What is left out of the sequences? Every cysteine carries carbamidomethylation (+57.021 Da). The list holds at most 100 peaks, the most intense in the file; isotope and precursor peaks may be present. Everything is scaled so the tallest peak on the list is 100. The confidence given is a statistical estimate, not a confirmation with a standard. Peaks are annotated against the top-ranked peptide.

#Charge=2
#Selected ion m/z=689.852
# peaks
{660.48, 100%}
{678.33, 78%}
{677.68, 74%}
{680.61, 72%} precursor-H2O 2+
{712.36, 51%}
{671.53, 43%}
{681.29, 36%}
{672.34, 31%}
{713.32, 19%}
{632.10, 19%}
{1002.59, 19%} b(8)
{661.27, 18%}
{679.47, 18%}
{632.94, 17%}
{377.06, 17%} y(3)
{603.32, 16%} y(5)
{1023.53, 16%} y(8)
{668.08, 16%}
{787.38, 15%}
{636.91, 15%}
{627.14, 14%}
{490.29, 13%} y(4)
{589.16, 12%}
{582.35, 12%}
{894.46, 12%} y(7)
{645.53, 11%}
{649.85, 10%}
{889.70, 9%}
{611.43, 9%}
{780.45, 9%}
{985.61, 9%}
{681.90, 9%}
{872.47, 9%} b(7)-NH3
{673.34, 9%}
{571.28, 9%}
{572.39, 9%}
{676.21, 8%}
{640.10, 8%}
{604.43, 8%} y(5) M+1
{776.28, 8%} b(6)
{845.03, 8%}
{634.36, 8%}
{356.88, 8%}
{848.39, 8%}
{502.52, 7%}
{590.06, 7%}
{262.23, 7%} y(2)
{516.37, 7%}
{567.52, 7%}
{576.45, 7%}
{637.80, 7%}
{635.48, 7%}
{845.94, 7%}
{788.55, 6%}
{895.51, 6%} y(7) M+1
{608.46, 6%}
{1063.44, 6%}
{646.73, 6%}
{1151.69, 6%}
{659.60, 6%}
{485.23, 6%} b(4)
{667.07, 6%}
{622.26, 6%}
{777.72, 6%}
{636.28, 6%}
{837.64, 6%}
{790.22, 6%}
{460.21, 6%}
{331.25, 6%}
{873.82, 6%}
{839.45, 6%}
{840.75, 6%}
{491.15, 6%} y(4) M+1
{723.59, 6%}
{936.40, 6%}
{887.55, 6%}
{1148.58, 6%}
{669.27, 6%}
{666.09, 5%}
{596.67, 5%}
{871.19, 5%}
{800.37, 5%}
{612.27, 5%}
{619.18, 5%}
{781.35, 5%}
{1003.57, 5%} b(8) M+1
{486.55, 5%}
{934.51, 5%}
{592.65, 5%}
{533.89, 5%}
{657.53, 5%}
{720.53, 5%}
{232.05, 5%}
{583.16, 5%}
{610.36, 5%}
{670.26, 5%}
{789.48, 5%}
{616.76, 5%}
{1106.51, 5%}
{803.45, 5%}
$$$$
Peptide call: LNQEYQLIDSR
How sure: confident
Alternatives: -
Formula: C59H95N17O21; Theoretical neutral mass: 1377.6888 Da; Backbone bonds with an ion: 6 of 10; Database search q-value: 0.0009; Organism: Ceratopteris richardii; Measured neutral mass: 1377.689 Da; Stretches of unproven order: L1-Q3, Y5-Q6, S10-R11

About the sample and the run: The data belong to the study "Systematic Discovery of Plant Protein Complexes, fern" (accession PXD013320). The sample was sourced from Ceratopteris richardii. Recorded for this sample: run type: fraction series; material: frond extract; extract: native extract, size exclusion chromatography. Digestion was done with trypsin. Instrument used: Orbitrap Fusion. Fragment m/z values are accurate only to about 0.5.